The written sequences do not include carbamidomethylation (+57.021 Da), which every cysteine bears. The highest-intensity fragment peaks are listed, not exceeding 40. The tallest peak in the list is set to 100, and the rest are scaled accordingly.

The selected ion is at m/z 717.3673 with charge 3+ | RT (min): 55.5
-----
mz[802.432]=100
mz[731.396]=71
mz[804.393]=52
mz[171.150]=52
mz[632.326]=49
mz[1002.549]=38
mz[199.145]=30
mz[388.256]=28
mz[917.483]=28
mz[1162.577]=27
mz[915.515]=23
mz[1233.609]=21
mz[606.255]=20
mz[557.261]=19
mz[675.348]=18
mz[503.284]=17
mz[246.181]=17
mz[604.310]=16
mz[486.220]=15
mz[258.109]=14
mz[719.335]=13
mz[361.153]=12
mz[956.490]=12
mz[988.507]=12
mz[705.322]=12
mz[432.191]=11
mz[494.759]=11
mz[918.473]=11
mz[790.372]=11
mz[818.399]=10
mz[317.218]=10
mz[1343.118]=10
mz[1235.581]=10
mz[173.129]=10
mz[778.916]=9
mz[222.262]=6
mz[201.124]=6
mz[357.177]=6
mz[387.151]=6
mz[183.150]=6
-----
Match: VVYGGGAAEIACSLAVEDAAVK (99%)
PTMs: only the fixed ones
Chemical formula: C93H152N24O32S
Calculated monoisotopic mass: 2149.0725 Da
Error: +3.5 ppm
Matched intensity: 81%
Backbone bonds with an ion: 15 of 21
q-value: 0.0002
Order not fixed by the main ion series: Y3-A7, V21-K22
Identified fragments: 171.150 [a2], 173.129 [internal-SL-CO], 199.145 [b2], 201.124 [internal-SL], 246.181 [y2], 258.109 [internal-DAA], 317.218 [y3], 357.177 [internal-DAAV], 361.153 [internal-CSL], 387.151 [internal-EDAA], 388.256 [y4], 432.191 [internal-IACS], 503.284 [y5], 604.310 [b7], 632.326 [y6], 675.348 [b8], 731.396 [y7], 802.432 [y8], 804.393 [b9], 915.515 [y9], 917.483 [b10], 988.507 [b11], 1002.549 [y10], 1162.577 [y11], 1233.609 [y12], 1235.581 [b13]

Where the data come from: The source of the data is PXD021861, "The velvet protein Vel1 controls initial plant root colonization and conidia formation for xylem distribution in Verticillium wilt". Sample: Verticillium dahliae JR2. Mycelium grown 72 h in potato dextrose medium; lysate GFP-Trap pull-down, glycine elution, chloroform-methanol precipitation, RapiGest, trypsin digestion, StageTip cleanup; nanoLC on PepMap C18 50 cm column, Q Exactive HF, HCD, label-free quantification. Sample details: strain: JR2; material: vegetative mycelium; medium: potato dextrose medium; time: 72 h growth; extract: GFP-Trap affinity pull-down eluate. The protease used was trypsin. Precursors were fragmented using HCD; instrument: Q Exactive HF.